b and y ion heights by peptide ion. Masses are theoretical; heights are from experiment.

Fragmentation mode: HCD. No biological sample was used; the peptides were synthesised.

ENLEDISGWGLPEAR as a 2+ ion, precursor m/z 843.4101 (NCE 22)
175.119	33	y1
244.093	99	b2
246.156	66	y2
357.177	88	b3
375.199	22	y3
472.251	999	y4
486.219	66	b4
585.336	99	y5
601.246	121	b5
642.357	494	y6
714.330	176	b6
721.867	55	y13^2
801.362	77	b7
828.436	165	y7
858.384	44	b8
885.458	362	y8
972.490	714	y9
1044.463	132	b9
1085.574	132	y10
1101.485	77	b10
1200.601	209	y11
1214.569	285	b11
1311.622	11	b12
1329.643	132	y12
1440.664	11	b13
1442.727	33	y13
1511.701	11	b14

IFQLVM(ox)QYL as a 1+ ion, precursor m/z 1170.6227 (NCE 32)
132.102	30	y1
261.160	170	b2
295.165	30	y2
389.218	999	b3
423.224	20	y3
502.302	270	b4
570.259	70	y4
601.371	110	b5
748.406	60	b6
876.465	30	b7

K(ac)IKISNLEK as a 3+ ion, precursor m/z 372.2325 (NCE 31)
147.113	749	y1
195.123	50	y3^2
206.650	30	b3^2
263.192	30	b4^2
276.155	649	y2
284.197	999	b2
306.708	100	b5^2
363.729	30	b6^2
389.239	629	y3
412.292	320	b3
416.250	250	y7^2
472.792	70	y8^2
503.282	320	y4
525.376	350	b4
590.314	709	y5
612.408	250	b5
703.398	500	y6
726.451	270	b6
831.493	110	y7
839.535	30	b7

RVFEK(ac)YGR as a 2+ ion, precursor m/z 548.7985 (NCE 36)
175.119	519	y1
232.140	110	y2
256.177	90	b2
351.700	100	b5^2
395.204	150	y3
403.245	100	b3
421.214	10	y6^2
532.288	789	b4
565.309	549	y4
694.352	230	y5
702.393	599	b5
841.420	939	y6
865.457	260	b6
922.478	330	b7
940.489	999	y7

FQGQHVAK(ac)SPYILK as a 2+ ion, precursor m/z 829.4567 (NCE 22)
147.113	130	y1
260.197	350	y2
276.134	240	b2
373.281	90	y3
461.214	130	b4
598.273	330	b5
599.353	120	y10^2
633.397	300	y5
643.320	400	b11^2
691.893	999	y12^2
697.342	849	b6
699.862	779	b12^2
720.429	500	y6
755.922	100	y13^2
756.404	589	b13^2
768.379	290	b7
890.535	250	y7
938.484	440	b8
961.572	959	y8
1025.516	460	b9
1060.640	460	y9
1197.699	460	y10
1285.632	90	b11
1382.779	110	y12
1398.716	440	b12

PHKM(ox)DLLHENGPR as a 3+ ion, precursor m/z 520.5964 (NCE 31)
175.119	149	y1
235.119	835	b2
272.172	45	y2
313.142	75	b5^2
329.193	119	y3
355.172	805	y6^2
363.214	45	b3
369.684	89	b6^2
411.714	119	y7^2
426.226	104	b7^2
443.236	388	y4
468.257	313	y8^2
494.755	224	b8^2
510.249	30	b4
525.770	75	y9^2
559.277	149	b9^2
572.279	775	y5
599.288	343	y10^2
616.298	30	b10^2
625.276	119	b5
644.809	45	b11^2
663.335	999	y11^2
709.338	701	y6
731.865	403	y12^2
738.360	89	b6
822.422	149	y7
851.444	89	b7
935.506	60	y8
1050.533	75	y9

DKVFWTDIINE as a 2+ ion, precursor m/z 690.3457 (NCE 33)
148.060	330	y1
244.129	160	b2
262.103	999	y2
343.198	230	b3
375.187	100	y3
446.714	40	b7^2
490.266	330	b4
676.345	210	b5
777.393	110	b6
892.420	549	b7
1005.504	509	b8
1118.588	140	b9
1232.631	30	b10

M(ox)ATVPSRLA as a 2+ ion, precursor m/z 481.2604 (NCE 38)
219.080	360	b2
272.166	120	y5^2
320.127	80	b3
359.240	20	y3
446.272	50	y4
543.325	999	y5
642.393	270	y6
743.441	390	y7
814.478	100	y8

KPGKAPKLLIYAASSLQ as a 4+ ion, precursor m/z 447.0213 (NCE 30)
147.076	999	y1
226.155	70	b2
260.160	200	y2
283.176	40	b3
311.880	10	b9^3
347.193	40	y3
403.929	10	b11^3
410.774	60	b8^2
411.271	70	b4
427.608	70	b12^3
434.225	60	y4
451.287	30	b13^3
467.316	260	b9^2
482.309	50	b5
505.262	60	y5
523.858	430	b10^2
576.299	50	y6
605.390	280	b11^2
640.908	440	b12^2
676.427	230	b13^2
707.456	30	b7
719.943	90	b14^2
763.459	60	b15^2
820.540	40	b8
933.624	40	b9
1046.708	30	b10

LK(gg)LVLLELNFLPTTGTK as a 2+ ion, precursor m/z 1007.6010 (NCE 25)
356.229	330	b2
469.313	210	b3
568.382	609	b4
604.330	999	y6
681.466	519	b5
717.414	270	y7
794.550	659	b6
864.483	210	y8
923.592	270	b7
978.525	430	y9
1036.677	260	b8
1091.609	340	y10
1220.652	799	y11
1333.736	689	y12
1410.872	470	b11
1446.820	749	y13
1545.889	260	y14
1658.973	430	y15

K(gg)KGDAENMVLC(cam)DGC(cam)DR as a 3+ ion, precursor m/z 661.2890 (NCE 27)
175.119	70	y1
307.666	20	b5^2
371.240	30	b2
372.188	30	b6^2
391.631	100	y6^2
429.209	250	b7^2
450.177	20	y3
494.729	350	b8^2
507.198	170	y4
543.289	20	b4
544.264	220	b9^2
600.806	50	b10^2
614.326	50	b5
622.225	260	y5
743.368	90	b6
782.256	689	y6
857.411	280	b7
895.340	999	y7
988.452	290	b8
994.408	240	y8
1087.520	150	b9
1125.449	30	y9
1200.604	40	b10

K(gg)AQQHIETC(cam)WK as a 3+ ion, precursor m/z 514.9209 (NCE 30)
147.113	240	y1
314.182	70	b2
333.192	170	y2
354.183	210	b5^2
410.725	60	b6^2
418.702	50	y6^2
442.241	70	b3
475.246	70	b7^2
487.232	220	y7^2
493.223	120	y3
525.770	30	b8^2
551.261	90	y8^2
570.299	70	b4
594.270	330	y4
605.785	30	b9^2
615.290	310	y9^2
650.809	999	y10^2
707.358	200	b5
723.313	839	y5
836.397	440	y6
973.456	140	y7
1101.515	40	y8
1210.563	30	b9